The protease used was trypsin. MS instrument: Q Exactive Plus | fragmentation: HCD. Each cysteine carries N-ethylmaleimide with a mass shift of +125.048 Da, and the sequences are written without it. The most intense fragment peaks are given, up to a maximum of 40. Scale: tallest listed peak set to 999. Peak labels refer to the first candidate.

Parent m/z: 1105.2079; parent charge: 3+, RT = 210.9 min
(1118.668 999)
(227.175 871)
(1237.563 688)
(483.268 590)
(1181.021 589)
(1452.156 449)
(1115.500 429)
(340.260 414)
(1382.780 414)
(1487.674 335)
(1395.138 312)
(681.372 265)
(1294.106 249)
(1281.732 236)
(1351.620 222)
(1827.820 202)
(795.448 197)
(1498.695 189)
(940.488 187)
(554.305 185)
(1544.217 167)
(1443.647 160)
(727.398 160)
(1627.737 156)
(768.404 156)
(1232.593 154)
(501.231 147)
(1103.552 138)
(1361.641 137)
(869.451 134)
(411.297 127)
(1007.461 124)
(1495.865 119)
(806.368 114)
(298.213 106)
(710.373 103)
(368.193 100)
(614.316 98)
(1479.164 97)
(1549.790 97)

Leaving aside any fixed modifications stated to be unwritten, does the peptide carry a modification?
Yes, record oxidation on M10.

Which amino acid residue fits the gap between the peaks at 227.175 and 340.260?
The peaks are 113.085 apart, matching leucine or isoleucine (L/I) with residue mass 113.084.

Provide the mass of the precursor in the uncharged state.
Taking the proton mass 1.00728 off the m/z and then multiplying by 3 gives 3312.602 Da.

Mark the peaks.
{"y5": 681.372, "y6 +S": 768.404, "y7 +T": 869.451, "y8 +A": 940.488, "y9 +Y": 1103.552, "y10 +E": 1232.593, "y11 +E": 1361.641, "y12 +H": 1498.695, "y13 +E": 1627.737, "y15 +AE": 1827.820, "y17 2+ +SV": 1007.461, "y19 2+ +SE": 1115.500, "y24 2+": 1395.138, "y25 2+ +N": 1452.156, "y26 2+ +A": 1487.674, "y27 2+ +L": 1544.217, "b2 +LL": 227.175, "b3 +L": 340.260, "b4 +A": 411.297, "y25-NH3 2+": 1443.647, "y26-NH3 2+": 1479.164, "internal-LLA": 298.213}

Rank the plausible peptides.
LLLANADIIM[Oxidation]SESVAEEHEEYATSPFYVR
Est. probability: 0.99

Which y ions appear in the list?
y5, y6, y7, y8, y9, y10, y11, y12, y13, y15, y17, y19, y24, y25, y26 and y27.

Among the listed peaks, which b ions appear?
b2, b3 and b4.

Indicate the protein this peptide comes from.
Eukaryotic translation initiation factor 3 subunit C (eIF3c, A1ZAX1), residues 390 to 418.